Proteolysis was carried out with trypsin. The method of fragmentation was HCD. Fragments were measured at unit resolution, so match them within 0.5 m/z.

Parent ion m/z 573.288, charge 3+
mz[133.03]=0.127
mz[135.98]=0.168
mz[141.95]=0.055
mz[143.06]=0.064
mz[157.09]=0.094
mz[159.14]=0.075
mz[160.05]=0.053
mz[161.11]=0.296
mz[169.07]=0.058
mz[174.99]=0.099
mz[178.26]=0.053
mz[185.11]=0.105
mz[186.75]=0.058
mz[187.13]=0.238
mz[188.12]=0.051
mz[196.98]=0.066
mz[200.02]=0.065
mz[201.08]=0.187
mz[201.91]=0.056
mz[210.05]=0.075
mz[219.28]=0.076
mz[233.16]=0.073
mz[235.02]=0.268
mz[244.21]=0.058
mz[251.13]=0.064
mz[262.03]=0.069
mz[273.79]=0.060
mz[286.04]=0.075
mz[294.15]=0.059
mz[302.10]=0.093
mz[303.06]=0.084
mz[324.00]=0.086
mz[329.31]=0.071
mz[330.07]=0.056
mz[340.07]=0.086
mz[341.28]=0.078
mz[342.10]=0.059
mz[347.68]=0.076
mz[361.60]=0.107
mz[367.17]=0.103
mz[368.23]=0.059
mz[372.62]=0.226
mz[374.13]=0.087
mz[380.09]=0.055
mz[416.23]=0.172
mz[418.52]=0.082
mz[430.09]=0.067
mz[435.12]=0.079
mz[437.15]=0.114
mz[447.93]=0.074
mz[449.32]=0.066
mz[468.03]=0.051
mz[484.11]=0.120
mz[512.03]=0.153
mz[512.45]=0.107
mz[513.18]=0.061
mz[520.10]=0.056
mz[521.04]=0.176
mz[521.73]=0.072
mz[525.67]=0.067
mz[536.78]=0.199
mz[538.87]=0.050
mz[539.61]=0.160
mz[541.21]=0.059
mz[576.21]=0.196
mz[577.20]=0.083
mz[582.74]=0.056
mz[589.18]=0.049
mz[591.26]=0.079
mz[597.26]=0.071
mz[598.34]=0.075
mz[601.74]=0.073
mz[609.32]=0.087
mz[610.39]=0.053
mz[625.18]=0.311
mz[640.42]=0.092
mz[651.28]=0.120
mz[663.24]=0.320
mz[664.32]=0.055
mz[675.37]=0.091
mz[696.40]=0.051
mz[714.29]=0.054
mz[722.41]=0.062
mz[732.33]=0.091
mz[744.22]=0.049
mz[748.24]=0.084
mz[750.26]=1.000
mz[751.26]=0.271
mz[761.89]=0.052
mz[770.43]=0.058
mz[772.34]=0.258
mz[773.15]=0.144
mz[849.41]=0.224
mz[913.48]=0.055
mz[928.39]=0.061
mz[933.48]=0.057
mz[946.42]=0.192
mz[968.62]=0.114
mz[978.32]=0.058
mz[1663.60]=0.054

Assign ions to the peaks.
157.09 -> y1-H2O | 159.14 -> imm(W) | 161.11 -> a2 | 174.99 -> y1 | 416.23 -> y3 | 435.12 -> b7++ | 512.03 -> b4 | 576.21 -> y4 | 577.20 -> y4 isotope | 597.26 -> a5 | 625.18 -> b5 | 663.24 -> y5 | 664.32 -> y5 isotope | 732.33 -> y6-H2O | 750.26 -> y6 | 751.26 -> y6 isotope | 772.34 -> b6 or b13++ | 849.41 -> y7 | 928.39 -> y8-H2O | 946.42 -> y8

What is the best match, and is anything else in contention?
  STWHIFPVSSC[+57.0215]IQR (confidence 99%)

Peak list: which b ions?
b4, b5 and b7.

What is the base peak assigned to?
Ion y6 is the peak at m/z 750.26: the last 6 residues (SSCIQR), charge 1+.

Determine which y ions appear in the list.
y1, y3, y4, y5, y6, y7 and y8.